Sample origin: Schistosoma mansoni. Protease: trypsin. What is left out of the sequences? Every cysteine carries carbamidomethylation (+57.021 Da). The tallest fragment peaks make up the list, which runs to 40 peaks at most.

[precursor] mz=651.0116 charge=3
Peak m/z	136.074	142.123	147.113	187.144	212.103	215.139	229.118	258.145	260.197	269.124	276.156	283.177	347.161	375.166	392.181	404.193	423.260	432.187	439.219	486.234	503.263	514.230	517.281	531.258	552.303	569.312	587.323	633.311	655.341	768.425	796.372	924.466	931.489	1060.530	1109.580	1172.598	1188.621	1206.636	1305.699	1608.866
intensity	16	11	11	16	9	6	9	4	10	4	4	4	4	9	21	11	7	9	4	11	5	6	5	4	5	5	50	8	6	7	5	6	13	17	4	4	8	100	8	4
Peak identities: 147.113 y1+, 276.156 y2+, 439.219 y3+, 552.303 y4+, 796.372 y6+, 924.466 y7+, 1109.580 y9+, 1206.636 y10+, 1305.699 y11+, 215.139 b2+, 258.145 y2-H2O+, 1188.621 y10-H2O+, 187.144 a2+, 212.103 PN internal, 229.118 DL internal, 269.124 GPN internal, 283.177 PGK internal, 375.166 PNY internal, 392.181 DLY internal, 432.187 GPNY internal, 655.341 PGKKED internal, 136.074 Imm-Y
Putative IDs: {"ITGPNYVPGKKEDLYEK": "high, 99%"}
Calculated monoisotopic mass: 1950.0098 Da | Precursor error: +1.6 ppm | Bonds covered: 10 of 16 | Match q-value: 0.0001 | Protein: Tr-type G domain-containing protein (A0A5K4F8X9) | Protein's organism: Schistosoma mansoni | Measured neutral mass: 1950.013 Da